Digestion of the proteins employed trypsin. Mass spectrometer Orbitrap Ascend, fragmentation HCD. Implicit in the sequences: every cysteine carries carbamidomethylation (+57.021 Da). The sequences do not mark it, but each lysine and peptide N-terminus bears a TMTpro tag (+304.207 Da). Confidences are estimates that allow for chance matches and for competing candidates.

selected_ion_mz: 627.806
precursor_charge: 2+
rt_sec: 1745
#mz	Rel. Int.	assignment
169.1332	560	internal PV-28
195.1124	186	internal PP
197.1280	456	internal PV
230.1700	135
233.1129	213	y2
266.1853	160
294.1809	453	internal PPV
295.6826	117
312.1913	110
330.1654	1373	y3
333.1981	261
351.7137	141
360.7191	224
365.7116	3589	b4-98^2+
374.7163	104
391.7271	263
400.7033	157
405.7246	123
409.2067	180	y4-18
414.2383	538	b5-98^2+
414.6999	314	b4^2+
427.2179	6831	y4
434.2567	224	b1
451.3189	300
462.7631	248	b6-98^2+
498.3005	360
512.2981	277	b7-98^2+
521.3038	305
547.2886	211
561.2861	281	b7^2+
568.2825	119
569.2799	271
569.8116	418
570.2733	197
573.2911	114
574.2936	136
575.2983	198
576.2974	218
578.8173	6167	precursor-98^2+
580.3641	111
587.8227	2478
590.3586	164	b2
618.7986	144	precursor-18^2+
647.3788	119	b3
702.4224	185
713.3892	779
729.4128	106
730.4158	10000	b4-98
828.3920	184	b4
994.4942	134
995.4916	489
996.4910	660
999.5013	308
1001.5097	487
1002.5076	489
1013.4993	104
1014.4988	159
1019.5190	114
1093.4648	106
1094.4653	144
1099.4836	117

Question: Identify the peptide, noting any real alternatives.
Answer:
  ERGT(+79.97)PPVD: 99%

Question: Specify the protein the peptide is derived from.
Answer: Protein PRRC2A (PRRC2A, P48634), residues 779 to 786.

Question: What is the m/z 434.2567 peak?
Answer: What appears at m/z 434.2567 is b1, namely the first residue (E), charge 1+.

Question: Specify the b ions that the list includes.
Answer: b1, b2, b3, b4 and b7.